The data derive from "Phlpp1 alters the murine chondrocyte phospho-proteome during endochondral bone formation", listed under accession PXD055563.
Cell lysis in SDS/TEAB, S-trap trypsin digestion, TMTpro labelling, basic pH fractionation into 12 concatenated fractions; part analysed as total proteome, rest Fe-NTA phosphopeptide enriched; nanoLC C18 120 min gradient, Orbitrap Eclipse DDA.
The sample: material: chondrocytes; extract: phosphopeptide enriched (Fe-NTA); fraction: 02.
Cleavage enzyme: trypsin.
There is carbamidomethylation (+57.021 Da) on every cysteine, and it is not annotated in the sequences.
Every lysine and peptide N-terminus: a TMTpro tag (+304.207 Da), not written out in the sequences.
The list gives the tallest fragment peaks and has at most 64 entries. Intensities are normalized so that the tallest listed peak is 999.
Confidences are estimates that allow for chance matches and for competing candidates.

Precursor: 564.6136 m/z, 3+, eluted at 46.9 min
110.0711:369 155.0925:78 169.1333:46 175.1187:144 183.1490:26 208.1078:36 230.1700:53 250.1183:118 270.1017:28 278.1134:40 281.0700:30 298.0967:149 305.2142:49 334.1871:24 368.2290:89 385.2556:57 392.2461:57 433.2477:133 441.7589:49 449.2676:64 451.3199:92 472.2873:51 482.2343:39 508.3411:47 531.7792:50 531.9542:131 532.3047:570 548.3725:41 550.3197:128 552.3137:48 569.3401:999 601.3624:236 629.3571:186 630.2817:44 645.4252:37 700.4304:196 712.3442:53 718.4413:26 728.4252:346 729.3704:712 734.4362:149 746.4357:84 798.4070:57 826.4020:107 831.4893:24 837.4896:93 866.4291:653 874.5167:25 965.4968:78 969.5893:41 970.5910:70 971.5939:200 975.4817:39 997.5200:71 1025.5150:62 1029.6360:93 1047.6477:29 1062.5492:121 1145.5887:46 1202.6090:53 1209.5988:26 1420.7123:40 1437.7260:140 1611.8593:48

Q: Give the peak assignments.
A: {"y1 +R": 175.1187, "y3 +PI": 385.2556, "y4 +S": 472.2873, "y5 +P": 569.3401, "y6 +C": 729.3704, "y7 +H": 866.4291, "y8 +V": 965.4968, "y9 +P": 1062.5492, "y9(2+)": 531.7792, "b1 +S": 392.2461, "b2 +G": 449.2676, "b3 +T[Phospho]": 630.2817, "b5 +PV": 826.4020, "b6(2+) +H": 482.2343, "y3-NH3": 368.2290, "y5-NH3": 552.3137, "y6-NH3": 712.3442, "y10-H3PO4": 1145.5887, "y11-H3PO4": 1202.6090, "b3-H3PO4": 532.3047, "b4-H3PO4": 629.3571, "b5-H3PO4": 728.4252, "b6-H3PO4(2+)": 433.2477, "b7-H3PO4": 1025.5150, "b9-H3PO4": 1209.5988, "a5": 798.4070, "precursor-H3PO4(3+)": 531.9542, "int. HC-CO": 270.1017, "int. HC": 298.0967, "int. PVH": 334.1871, "immonium H": 110.0711, "cleaved tag": 305.2142}

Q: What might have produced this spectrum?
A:
1. SGT[Phospho]PVHCPSPIR (prob. 0.99)